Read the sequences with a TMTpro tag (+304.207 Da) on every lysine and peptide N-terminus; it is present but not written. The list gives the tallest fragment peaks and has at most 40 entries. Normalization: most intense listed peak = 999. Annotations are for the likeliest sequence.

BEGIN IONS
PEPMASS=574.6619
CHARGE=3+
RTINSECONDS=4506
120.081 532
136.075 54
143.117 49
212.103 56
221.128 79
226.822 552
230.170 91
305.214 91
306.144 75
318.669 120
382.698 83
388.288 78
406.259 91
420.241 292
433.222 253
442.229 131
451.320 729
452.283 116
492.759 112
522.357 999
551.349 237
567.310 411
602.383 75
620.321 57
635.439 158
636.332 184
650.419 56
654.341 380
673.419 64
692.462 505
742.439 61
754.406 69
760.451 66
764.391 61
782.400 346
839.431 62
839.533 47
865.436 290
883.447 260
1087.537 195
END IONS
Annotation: {"F immonium": 120.081, "whole tag": 305.214, "int. TFG": 306.144, "b1": 420.241, "y1": 451.320, "y2": 522.357, "b2": 567.310, "y3": 635.439, "b3-H2O": 636.332, "b3": 654.341, "y4": 692.462, "a4": 754.406, "b4-H2O": 764.391, "b4": 782.400, "y5": 839.533, "b5-H2O": 865.436, "b5": 883.447, "b7": 1087.537}
Ranking:
1. DFSQTFGLAK (99%)
Monoisotopic mass: 1720.9645 Da | Share of listed intensity explained: 69% | Backbone bonds with an ion: 9 of 9 | Precursor neutral mass: 1720.964 Da | Order taken from the database: none

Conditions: Enzyme used for proteolysis: trypsin. Tandem mass spectra were obtained on Orbitrap Fusion Lumos.